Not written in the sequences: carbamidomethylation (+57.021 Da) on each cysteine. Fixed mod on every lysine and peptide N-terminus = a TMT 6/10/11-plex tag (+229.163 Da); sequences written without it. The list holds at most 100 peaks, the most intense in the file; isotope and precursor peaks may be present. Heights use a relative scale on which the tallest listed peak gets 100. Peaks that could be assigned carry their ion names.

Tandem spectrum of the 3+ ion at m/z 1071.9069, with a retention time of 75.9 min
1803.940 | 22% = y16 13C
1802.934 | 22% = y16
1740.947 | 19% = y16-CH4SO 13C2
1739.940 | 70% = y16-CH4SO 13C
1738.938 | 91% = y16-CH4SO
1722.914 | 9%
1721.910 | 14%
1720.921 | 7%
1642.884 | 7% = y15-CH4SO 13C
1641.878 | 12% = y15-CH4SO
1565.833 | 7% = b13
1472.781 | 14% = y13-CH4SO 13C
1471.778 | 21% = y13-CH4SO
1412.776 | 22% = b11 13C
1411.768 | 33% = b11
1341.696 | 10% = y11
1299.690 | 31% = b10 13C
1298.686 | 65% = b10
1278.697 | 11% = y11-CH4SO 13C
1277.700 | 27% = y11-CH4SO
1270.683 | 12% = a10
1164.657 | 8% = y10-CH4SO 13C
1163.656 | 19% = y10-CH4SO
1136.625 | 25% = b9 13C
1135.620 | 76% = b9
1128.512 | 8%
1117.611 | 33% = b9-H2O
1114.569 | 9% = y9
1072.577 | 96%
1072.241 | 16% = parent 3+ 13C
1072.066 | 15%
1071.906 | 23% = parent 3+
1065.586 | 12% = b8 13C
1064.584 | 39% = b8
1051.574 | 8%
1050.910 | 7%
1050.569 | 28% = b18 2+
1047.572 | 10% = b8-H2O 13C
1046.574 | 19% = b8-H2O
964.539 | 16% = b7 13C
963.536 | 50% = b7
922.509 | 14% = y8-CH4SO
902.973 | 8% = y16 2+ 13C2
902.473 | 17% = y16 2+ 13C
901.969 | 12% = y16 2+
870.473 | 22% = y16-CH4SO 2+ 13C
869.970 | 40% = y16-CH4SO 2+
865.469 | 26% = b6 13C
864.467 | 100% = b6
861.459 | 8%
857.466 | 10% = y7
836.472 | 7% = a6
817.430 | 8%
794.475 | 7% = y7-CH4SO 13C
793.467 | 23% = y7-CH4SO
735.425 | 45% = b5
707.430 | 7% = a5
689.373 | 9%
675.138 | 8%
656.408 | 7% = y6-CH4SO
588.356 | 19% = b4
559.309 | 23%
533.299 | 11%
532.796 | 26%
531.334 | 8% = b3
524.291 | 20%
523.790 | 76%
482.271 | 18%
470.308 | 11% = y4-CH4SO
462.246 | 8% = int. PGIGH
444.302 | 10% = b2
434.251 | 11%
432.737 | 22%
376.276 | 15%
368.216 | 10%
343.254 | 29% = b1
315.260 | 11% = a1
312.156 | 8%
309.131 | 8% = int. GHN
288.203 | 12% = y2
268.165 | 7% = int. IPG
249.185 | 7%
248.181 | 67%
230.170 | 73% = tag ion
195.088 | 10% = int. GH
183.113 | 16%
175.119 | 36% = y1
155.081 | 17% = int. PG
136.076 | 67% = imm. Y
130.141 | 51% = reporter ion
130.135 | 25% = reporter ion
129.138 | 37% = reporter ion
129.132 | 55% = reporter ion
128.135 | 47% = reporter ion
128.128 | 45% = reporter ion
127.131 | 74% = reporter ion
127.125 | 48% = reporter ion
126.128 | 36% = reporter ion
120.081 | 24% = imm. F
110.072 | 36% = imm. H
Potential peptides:
* LTSGFEVTAYIPGIGHNLQEHSVVM(+15.99)IR 99%
PTMs: oxidation on M25 | Formula: C141[13C]4H230N37[15N]O42S | Theoretical neutral mass: 3212.6855 Da | Precursor error: +4.2 ppm | Cleavages seen: 17 of 26 | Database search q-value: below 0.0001 | Protein match: Small ribosomal subunit protein uS12 (rpsL, P63200) | Residues: 57-83 | Taxon: Synechococcus elongatus | Order taken from the database: P12-G13, I14-H16, N17-L18, Q19-E20, H21-M25

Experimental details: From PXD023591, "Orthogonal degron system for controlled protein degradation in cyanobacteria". The sample material stems from Synechococcus elongatus PCC 7942 = FACHB-805. Sample conditions: strain: PCC 7942; method: TMT labelling, nanoLC-MS/MS Q Exactive HF-X, HCD DDA; mixed conditions: uninduced, 2 h induced, 4 h induced degron system (3 replicates each). For digestion, trypsin was used.